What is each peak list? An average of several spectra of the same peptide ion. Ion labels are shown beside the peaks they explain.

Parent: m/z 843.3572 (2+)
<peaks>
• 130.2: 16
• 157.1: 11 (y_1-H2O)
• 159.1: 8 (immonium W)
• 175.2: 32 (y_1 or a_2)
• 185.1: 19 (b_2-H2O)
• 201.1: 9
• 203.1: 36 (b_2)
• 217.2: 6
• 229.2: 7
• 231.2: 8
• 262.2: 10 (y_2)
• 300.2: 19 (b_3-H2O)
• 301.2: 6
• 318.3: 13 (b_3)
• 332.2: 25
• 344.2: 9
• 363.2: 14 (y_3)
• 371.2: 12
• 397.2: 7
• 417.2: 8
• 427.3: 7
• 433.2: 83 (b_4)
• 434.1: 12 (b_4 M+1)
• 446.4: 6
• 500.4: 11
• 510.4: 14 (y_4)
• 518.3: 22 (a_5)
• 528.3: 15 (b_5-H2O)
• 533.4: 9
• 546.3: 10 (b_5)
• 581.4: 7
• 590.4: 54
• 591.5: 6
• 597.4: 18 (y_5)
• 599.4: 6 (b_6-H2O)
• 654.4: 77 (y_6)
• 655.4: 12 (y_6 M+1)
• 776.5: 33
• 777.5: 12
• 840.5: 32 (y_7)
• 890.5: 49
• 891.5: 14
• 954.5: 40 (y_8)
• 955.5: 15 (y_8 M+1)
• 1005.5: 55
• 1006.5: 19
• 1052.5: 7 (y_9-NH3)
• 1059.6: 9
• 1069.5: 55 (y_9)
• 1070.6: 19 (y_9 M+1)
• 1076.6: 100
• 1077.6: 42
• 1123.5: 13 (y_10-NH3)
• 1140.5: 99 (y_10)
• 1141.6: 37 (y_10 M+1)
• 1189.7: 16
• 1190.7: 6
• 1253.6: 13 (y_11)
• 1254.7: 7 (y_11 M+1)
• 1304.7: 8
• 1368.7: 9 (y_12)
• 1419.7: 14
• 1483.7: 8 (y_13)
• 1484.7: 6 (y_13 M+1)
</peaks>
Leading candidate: TTDDIADNWGSM(ox)TSR
Confidence: confident, 99%
Modifications: oxidation on M12
Calculated monoisotopic mass: 1684.6999 Da
Bonds covered: 12 of 14
Residues whose order the peaks leave open: S14-R15

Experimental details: The specimen is from Zea mays. The fragmentation method was HCD. Fragment m/z values are accurate only to about 0.5.